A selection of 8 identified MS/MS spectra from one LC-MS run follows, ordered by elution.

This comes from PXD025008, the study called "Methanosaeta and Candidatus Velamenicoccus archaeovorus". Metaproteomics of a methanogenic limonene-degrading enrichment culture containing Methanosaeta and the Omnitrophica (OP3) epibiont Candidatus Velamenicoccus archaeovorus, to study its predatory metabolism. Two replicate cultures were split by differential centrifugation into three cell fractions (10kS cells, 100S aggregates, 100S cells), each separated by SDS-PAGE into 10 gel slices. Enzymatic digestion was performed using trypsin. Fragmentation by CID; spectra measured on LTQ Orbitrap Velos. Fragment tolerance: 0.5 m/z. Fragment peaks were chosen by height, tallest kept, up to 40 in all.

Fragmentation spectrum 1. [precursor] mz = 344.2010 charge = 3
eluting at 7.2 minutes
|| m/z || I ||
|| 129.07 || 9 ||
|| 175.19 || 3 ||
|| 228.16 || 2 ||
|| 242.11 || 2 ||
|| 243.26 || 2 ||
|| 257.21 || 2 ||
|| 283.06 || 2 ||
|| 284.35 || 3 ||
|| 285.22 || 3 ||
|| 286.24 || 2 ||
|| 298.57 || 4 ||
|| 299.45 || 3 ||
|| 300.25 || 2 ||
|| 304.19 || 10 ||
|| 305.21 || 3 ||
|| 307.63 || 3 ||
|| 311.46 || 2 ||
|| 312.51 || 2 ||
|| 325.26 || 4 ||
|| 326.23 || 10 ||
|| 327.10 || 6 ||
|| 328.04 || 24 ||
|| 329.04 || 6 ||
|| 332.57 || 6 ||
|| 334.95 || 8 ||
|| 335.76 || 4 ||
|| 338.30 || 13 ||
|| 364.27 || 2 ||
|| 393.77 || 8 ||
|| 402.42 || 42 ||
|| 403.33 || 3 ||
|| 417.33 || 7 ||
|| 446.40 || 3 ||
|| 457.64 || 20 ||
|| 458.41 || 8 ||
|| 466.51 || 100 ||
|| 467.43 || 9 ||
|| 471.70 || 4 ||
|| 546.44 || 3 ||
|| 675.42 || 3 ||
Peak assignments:
| m/z | ion |
|---|---|
| 175.19 | y1 +R |
| 304.19 | y2 +E |
| 417.33 | y3 +I |
| 546.44 | y4 +E |
| 675.42 | y5 +E |
| 402.42 | y6^2 +K |
| 466.51 | y7^2 +K |
| 228.16 | b2 +VK |
| 364.27 | b6^2 |
| 457.64 | y7-H2O^2 or y7-NH3^2 |
Top hit: VKKEEIER
Probability correct: 99%
Precursor error: -0.7 ppm
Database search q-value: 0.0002
Precursor neutral mass: 1029.581 Da

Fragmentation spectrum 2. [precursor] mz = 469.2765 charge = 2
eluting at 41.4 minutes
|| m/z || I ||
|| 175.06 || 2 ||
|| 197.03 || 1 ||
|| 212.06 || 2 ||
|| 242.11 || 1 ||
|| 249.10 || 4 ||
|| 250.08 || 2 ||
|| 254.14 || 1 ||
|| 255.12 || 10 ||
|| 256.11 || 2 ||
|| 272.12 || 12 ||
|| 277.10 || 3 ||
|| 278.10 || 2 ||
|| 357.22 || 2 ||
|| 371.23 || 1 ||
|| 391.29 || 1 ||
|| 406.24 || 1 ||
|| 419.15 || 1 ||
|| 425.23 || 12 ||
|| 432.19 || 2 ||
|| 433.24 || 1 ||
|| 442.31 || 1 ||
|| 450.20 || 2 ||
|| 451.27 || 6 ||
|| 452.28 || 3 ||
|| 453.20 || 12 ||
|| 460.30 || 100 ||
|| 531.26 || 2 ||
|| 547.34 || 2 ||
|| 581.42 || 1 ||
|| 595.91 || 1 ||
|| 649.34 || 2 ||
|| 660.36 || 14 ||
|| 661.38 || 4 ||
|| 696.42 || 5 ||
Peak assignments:
| m/z | ion |
|---|---|
| 272.12 | y2 +PR |
| 696.42 | y6 |
| 255.12 | y2-NH3 |
| 451.27 | y4-NH3 |
| 453.20 | b4-NH3 |
| 460.30 | precursor-H2O^2 |
Top hit: QLDIPVPR
Probability correct: 99%
Precursor error: -0.9 ppm
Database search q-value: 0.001
Precursor neutral mass: 936.538 Da

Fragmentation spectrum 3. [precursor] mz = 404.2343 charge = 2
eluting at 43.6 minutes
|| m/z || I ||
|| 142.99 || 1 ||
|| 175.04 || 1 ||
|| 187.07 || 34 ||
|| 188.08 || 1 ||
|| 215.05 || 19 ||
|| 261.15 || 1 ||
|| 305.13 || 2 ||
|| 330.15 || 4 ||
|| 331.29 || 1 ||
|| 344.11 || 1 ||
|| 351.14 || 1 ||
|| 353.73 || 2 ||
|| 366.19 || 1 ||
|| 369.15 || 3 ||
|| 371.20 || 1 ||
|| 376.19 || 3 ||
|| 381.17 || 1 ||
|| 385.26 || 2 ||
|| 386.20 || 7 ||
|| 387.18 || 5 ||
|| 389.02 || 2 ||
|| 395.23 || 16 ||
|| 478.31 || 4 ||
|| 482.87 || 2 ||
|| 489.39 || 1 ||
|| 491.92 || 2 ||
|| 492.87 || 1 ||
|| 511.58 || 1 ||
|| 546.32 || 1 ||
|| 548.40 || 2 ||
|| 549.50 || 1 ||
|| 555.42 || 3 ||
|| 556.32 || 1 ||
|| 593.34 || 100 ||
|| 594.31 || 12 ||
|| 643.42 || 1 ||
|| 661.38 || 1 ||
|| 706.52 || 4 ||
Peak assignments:
| m/z | ion |
|---|---|
| 478.31 | y4 |
| 593.34 | y5 +D |
| 706.52 | y6 +L |
| 215.05 | b2 +TL |
| 330.15 | b3 +D |
| 548.40 | b5 +FA |
| 187.07 | a2 |
| 395.23 | precursor-H2O^2 |
| 594.31 | y5 13C |
Top hit: TLDFALK
Probability correct: 99%
Precursor error: +0.3 ppm
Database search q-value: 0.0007
Precursor neutral mass: 806.454 Da

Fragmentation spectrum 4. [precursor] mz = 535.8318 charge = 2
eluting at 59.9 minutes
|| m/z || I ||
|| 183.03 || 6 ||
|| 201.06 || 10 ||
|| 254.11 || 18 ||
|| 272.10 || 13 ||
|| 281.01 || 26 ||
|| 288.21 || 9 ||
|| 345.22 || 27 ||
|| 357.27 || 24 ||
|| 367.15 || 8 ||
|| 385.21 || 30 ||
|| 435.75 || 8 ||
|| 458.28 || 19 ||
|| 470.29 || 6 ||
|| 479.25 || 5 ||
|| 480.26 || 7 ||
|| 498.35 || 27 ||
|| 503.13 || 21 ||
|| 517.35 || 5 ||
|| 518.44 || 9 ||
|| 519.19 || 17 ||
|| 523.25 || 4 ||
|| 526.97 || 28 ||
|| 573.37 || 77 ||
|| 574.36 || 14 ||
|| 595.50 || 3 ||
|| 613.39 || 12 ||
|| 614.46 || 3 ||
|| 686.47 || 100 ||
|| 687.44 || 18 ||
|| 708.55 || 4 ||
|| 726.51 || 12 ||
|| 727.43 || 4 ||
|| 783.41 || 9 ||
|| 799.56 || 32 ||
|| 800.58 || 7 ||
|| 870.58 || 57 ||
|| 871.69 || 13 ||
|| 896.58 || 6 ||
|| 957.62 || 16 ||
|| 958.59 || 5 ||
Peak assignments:
| m/z | ion |
|---|---|
| 288.21 | y2 +LR |
| 345.22 | y3 +G |
| 458.28 | y4 +I |
| 573.37 | y5 +D |
| 686.47 | y6 +L |
| 799.56 | y7 +L |
| 870.58 | y8 +A |
| 435.75 | y8^2 |
| 957.62 | y9 +S |
| 479.25 | y9^2 |
| 201.06 | b2 +IS |
| 272.10 | b3 +A |
| 385.21 | b4 +L |
| 498.35 | b5 +L |
| 613.39 | b6 +D |
| 726.51 | b7 +I |
| 783.41 | b8 +G |
| 896.58 | b9 +L |
| 183.03 | b2-H2O |
| 254.11 | b3-H2O |
| 367.15 | b4-H2O |
| 480.26 | b5-H2O |
| 595.50 | b6-H2O |
| 708.55 | b7-H2O |
| 357.27 | a4 |
| 526.97 | precursor-H2O^2 |
| 574.36 | y5 13C |
| 614.46 | b6 13C |
| 687.44 | y6 13C |
| 727.43 | b7 13C |
| 800.58 | y7 13C |
| 871.69 | y8 13C |
| 958.59 | y9 13C |
Top hit: ISALLDIGLR
Probability correct: 99%
Precursor error: -0.5 ppm
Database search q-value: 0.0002
Precursor neutral mass: 1069.649 Da

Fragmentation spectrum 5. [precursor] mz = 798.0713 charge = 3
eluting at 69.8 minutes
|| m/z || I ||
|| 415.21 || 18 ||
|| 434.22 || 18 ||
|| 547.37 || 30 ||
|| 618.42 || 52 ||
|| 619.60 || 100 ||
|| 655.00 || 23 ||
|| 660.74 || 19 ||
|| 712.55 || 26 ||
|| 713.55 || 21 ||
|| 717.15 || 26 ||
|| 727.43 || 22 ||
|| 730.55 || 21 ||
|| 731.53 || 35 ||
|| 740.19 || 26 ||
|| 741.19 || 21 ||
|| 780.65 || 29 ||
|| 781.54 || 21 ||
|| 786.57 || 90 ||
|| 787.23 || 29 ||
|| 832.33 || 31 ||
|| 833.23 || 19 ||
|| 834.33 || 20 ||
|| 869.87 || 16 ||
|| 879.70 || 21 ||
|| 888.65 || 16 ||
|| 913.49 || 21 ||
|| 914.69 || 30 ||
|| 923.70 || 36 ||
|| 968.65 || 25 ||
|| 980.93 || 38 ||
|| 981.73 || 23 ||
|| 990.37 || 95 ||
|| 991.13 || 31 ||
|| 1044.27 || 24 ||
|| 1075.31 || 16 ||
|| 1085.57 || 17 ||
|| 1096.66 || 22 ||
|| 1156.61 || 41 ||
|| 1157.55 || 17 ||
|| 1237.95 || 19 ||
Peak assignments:
| m/z | ion |
|---|---|
| 434.22 | y3 +QMR |
| 547.37 | y4 +L |
| 618.42 | y5 +A |
| 731.53 | y6 +L |
| 832.33 | y7 +T |
| 990.37 | y18^2 |
| 730.55 | b13^2 |
| 923.70 | b17^2 |
| 1044.27 | b19^2 +LQ |
| 914.69 | b17-H2O^2 |
| 833.23 | y7 13C |
Top hit: YIHMGLTSNDVLDTTLALQMR
Probability correct: 90%
Precursor error: -0.2 ppm
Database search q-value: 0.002
Precursor neutral mass: 2391.192 Da

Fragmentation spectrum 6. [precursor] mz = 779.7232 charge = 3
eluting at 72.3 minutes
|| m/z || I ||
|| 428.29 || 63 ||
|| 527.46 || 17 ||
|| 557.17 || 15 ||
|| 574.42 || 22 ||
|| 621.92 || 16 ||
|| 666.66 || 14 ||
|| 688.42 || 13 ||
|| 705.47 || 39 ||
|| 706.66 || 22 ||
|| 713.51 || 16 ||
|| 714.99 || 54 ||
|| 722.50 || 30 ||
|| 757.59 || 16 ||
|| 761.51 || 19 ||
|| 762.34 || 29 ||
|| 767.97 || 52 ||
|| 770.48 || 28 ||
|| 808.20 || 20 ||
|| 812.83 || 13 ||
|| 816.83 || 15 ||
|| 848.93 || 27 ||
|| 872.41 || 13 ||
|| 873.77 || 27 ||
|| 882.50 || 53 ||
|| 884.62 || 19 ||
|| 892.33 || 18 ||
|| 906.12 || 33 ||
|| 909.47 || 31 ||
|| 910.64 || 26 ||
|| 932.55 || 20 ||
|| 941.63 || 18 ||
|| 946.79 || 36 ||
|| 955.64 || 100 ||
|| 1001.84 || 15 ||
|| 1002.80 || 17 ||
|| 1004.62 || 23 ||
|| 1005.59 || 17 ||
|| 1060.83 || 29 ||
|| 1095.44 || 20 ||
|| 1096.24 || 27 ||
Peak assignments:
| m/z | ion |
|---|---|
| 428.29 | y4 |
| 527.46 | y5 +V |
| 713.51 | y7 +GE |
| 770.48 | y8 +G |
| 884.62 | y9 +N |
| 941.63 | y10 +G |
| 621.92 | y13^2 +LTS |
| 714.99 | y15^2 +GE |
| 816.83 | y17^2 +GF |
| 882.50 | y18^2 +M |
| 574.42 | b5 |
| 705.47 | b6 +M |
| 762.34 | b7 +G |
| 909.47 | b8 +F |
| 1095.44 | b10 +GE |
| 812.83 | b16^2 |
| 906.12 | b18^2 +GE |
| 955.64 | b19^2 +V |
| 1096.24 | b22^2 +PAL |
| 688.42 | b6-NH3 |
| 946.79 | b19-H2O^2 |
| 706.66 | b6 13C |
Top hit: AQFNIMGFGELTSGNGGEVPALK
Probability correct: 99%
Precursor error: +0.3 ppm
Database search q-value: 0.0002
Precursor neutral mass: 2336.148 Da

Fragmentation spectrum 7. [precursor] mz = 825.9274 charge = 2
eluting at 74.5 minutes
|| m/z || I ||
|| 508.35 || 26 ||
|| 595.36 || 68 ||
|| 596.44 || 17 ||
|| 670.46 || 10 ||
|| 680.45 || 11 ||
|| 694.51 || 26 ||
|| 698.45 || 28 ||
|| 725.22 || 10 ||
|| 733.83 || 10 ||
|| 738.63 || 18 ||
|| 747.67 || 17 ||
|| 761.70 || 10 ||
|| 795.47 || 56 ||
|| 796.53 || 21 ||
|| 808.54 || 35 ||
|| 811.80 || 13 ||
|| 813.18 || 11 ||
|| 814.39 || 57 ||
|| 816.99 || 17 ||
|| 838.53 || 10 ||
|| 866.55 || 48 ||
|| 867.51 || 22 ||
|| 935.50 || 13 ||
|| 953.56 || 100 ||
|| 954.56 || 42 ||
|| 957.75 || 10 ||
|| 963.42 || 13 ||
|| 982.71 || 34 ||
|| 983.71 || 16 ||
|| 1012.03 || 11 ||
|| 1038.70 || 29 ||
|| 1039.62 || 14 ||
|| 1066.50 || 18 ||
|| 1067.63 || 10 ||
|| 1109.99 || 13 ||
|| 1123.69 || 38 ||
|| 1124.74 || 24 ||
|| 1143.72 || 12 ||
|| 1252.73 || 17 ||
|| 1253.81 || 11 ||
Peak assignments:
| m/z | ion |
|---|---|
| 508.35 | y3 +WFR |
| 595.36 | y4 +S |
| 694.51 | y5 +V |
| 795.47 | y6 +T |
| 866.55 | y7 +A |
| 953.56 | y8 +S |
| 1066.50 | y9 +L |
| 1123.69 | y10 +G |
| 1252.73 | y11 +E |
| 698.45 | b7 |
| 1143.72 | b12 |
| 935.50 | y8-H2O |
| 680.45 | b7-H2O |
| 838.53 | b9-H2O |
| 1038.70 | b11-H2O |
| 670.46 | a7 |
| 816.99 | precursor-H2O^2 |
| 596.44 | y4 13C |
| 796.53 | y6 13C |
| 867.51 | y7 13C |
| 954.56 | y8 13C |
| 1039.62 | b11-H2O 13C |
| 1067.63 | y9 13C |
| 1124.74 | y10 13C |
| 1253.81 | y11 13C |
Top hit: VGLEEGLSATVSWFR
Probability correct: 99%
Precursor error: -0.7 ppm
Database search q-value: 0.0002
Precursor neutral mass: 1649.840 Da

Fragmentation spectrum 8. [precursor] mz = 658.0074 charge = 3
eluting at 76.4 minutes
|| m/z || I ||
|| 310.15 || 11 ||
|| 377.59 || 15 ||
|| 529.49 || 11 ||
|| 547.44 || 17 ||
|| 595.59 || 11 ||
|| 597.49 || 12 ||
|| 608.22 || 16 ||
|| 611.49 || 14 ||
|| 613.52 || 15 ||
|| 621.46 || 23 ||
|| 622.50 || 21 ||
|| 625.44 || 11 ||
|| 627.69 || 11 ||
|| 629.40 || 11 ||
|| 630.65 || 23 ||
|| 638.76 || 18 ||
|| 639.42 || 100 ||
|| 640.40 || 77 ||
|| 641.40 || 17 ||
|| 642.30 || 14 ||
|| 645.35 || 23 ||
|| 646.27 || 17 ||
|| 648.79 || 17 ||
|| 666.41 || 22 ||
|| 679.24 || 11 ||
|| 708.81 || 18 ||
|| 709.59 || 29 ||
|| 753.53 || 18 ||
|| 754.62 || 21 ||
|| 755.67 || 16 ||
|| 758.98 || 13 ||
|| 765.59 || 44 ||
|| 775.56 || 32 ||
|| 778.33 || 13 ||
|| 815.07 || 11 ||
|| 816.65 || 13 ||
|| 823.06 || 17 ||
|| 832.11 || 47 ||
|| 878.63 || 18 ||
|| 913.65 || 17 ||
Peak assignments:
| m/z | ion |
|---|---|
| 310.15 | y2 +YK |
| 666.41 | y5 +NEL |
| 765.59 | y6 +V |
| 878.63 | y7 +L |
| 547.44 | b5 |
| 775.56 | b14^2 |
| 832.11 | b15^2 +L |
| 529.49 | b5-H2O |
| 595.59 | b11-H2O^2 |
Top hit: FNTAISSIMELVNELYK
Probability correct: 90%
Precursor error: -1.0 ppm
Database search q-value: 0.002
Precursor neutral mass: 1971.000 Da